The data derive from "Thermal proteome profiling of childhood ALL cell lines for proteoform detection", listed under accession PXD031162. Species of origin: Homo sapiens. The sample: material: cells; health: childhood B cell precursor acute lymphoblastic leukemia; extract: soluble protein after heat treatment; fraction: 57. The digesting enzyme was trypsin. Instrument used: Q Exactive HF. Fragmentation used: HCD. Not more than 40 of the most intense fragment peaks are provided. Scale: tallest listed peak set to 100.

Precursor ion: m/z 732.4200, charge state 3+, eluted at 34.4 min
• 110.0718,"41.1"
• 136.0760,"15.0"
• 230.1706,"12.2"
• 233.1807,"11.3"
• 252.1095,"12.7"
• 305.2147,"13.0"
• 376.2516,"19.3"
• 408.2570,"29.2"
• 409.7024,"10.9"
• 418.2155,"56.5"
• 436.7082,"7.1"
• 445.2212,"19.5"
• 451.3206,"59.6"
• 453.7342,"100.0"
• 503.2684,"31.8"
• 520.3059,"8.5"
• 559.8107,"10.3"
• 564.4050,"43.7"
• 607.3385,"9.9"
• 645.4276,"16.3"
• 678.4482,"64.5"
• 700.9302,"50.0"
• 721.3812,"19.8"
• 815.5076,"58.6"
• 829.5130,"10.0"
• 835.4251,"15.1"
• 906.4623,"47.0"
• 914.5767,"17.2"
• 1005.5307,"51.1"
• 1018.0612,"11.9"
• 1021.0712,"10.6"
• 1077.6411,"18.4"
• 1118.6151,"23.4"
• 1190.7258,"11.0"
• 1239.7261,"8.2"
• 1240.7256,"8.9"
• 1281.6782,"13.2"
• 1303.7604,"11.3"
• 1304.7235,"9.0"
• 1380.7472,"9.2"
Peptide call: [+304.2071]-ASGSNNAVIYVHNLK[+304.2071]
Reliability: 99%
Mods: a TMTpro tag on the N-terminus and a TMTpro tag on K15 | Calculated mass: 2194.2355 Da | Matched intensity: 60% | Cleavages seen: 13 of 14 | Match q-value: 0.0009 | Source protein: Gem-associated protein 5 (GEMIN5, Q8TEQ6) | Position in protein: 601-615 | Taxon: Homo sapiens | Precursor neutral mass: 2194.238 Da | Specificity: one end was not made by the enzyme | Order taken from the database: S2-G3
Peak assignments:
• 110.0718,"41.1" [imm(H)]
• 136.0760,"15.0" [imm(Y)]
• 230.1706,"12.2" [?]
• 233.1807,"11.3" [?]
• 252.1095,"12.7" [internal-HN]
• 305.2147,"13.0" [tag ion]
• 376.2516,"19.3" [b1]
• 408.2570,"29.2" [y4^2+]
• 409.7024,"10.9" [?]
• 418.2155,"56.5" [?]
• 436.7082,"7.1" [?]
• 445.2212,"19.5" [?]
• 451.3206,"59.6" [y1]
• 453.7342,"100.0" [?]
• 503.2684,"31.8" [?]
• 520.3059,"8.5" [b3]
• 559.8107,"10.3" [?]
• 564.4050,"43.7" [y2]
• 607.3385,"9.9" [b4]
• 645.4276,"16.3" [?]
• 678.4482,"64.5" [y3]
• 700.9302,"50.0" [?]
• 721.3812,"19.8" [b5]
• 815.5076,"58.6" [y4]
• 829.5130,"10.0" [?]
• 835.4251,"15.1" [b6]
• 906.4623,"47.0" [b7]
• 914.5767,"17.2" [y5]
• 1005.5307,"51.1" [b8]
• 1018.0612,"11.9" [?]
• 1021.0712,"10.6" [?]
• 1077.6411,"18.4" [y6]
• 1118.6151,"23.4" [b9]
• 1190.7258,"11.0" [y7]
• 1239.7261,"8.2" [?]
• 1240.7256,"8.9" [?]
• 1281.6782,"13.2" [b10]
• 1303.7604,"11.3" [?]
• 1304.7235,"9.0" [?]
• 1380.7472,"9.2" [b11]